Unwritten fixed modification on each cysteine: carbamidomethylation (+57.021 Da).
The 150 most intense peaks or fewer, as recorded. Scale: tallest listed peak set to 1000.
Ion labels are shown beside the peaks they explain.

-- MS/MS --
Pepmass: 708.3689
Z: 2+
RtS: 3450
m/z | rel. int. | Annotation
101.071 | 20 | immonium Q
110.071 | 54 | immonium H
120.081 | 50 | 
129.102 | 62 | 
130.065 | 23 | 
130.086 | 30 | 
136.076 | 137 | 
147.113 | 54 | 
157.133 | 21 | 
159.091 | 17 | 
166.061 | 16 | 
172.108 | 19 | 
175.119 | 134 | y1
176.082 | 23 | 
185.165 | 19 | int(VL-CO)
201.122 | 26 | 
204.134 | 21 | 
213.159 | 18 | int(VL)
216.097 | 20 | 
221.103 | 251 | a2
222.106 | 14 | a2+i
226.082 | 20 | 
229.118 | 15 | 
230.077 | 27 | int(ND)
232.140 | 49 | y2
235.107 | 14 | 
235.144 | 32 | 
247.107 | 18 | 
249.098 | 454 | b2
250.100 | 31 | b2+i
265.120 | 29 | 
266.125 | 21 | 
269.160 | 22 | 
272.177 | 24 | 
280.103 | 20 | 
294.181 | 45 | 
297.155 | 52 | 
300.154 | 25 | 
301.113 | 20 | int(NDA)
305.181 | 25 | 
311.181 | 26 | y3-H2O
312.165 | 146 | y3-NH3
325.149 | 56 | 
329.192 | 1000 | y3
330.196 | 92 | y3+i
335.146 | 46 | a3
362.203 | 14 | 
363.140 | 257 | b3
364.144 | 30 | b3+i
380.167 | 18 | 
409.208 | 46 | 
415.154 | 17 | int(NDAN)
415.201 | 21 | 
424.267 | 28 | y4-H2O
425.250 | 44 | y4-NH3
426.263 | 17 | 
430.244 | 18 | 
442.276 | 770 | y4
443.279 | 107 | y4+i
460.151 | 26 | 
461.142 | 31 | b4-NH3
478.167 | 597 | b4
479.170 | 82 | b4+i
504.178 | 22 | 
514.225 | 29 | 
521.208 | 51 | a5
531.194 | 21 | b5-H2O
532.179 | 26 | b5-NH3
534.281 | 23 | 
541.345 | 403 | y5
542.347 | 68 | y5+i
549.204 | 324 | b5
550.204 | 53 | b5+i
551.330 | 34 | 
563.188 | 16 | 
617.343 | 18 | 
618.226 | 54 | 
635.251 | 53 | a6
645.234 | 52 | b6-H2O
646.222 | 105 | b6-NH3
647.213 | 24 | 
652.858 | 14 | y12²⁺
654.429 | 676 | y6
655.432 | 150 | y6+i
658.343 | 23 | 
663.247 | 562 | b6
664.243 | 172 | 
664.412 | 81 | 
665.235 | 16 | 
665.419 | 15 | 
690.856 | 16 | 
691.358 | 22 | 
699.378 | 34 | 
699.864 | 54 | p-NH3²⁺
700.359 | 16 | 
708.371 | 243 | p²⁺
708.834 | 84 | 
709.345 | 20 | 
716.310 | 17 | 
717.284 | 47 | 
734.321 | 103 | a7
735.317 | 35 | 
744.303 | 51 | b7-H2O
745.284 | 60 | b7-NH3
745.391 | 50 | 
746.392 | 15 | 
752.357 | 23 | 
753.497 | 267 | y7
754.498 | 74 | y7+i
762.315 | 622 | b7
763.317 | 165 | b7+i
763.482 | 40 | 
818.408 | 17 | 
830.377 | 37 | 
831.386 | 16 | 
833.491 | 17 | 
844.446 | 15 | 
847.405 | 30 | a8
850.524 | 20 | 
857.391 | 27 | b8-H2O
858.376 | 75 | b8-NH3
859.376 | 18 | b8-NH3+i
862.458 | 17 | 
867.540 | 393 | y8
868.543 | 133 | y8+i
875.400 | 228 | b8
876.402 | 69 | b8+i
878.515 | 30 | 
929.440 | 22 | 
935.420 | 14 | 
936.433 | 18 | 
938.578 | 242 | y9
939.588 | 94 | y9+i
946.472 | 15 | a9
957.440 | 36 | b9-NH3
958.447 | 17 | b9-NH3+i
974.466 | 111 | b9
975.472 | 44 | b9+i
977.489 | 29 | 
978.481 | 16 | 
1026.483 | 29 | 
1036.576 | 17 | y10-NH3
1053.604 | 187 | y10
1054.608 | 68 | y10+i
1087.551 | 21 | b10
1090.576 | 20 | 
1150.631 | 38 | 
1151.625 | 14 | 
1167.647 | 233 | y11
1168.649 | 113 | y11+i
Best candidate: [Gln->pyro-Glu]-QHNDANVLVLPGR
Match confidence: firm, 99%
Mods: cyclisation to pyroglutamate on the N-terminus | Formula: C61H98N20O19 | Theoretical neutral mass: 1414.7317 Da | Intensity explained: 82% | Cleavages seen: 12 of 12 | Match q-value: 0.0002 | Source protein: Ribose-5-phosphate isomerase B (rpiB, D8DYQ0) | Protein positions: 100-112 | Protein's organism: Segatella baroniae | Measured neutral mass: 1414.723 Da | Order not fixed by the main ion series: none

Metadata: Species: Segatella baroniae B14. The sample: strain: B14; material: cells; medium: M2-B. Cleaved with trypsin. The instrument in this experiment was Q Exactive HF; ions were fragmented by HCD.